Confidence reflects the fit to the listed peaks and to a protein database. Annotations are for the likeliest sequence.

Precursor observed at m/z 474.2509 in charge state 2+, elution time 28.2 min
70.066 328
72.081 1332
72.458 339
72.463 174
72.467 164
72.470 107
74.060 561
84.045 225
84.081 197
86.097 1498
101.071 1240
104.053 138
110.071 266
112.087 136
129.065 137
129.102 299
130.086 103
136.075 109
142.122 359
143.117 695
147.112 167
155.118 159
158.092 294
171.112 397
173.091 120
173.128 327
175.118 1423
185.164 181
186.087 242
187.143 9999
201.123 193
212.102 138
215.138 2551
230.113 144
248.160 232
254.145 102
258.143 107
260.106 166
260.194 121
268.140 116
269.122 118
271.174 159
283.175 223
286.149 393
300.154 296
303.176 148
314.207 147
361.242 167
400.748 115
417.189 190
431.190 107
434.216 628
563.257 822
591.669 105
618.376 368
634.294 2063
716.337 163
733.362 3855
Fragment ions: 72.081 -> imm. V, 74.060 -> a1, 84.045 -> imm. E-H2O, 86.097 -> imm. L/I, 101.071 -> imm. Q, 104.053 -> imm. M, 112.087 -> imm. R-NH3, 143.117 -> int(VA-CO), 158.092 -> y1-NH3, 171.112 -> int(VA), 175.118 -> y1, 187.143 -> a2, 215.138 -> b2, 260.106 -> int(MQ), 286.149 -> y2-NH3, 300.154 -> int(VAE), 303.176 -> y2, 314.207 -> b3, 417.189 -> y3-NH3, 434.216 -> y3, 563.257 -> y4, 634.294 -> y5, 716.337 -> y6-NH3, 733.362 -> y6
Proposed peptide: TIVAEMQR (almost certain, 99%)
Chemical formula: C39H70N12O13S | Precursor error: -3.5 ppm | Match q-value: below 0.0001 | Neutral mass: 946.487 Da | Order not fixed by the main ion series: T1-I2

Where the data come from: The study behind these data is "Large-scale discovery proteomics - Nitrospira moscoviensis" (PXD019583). Taxonomy: Nitrospira moscoviensis. enzyme=trypsin. Acquired on Q Exactive.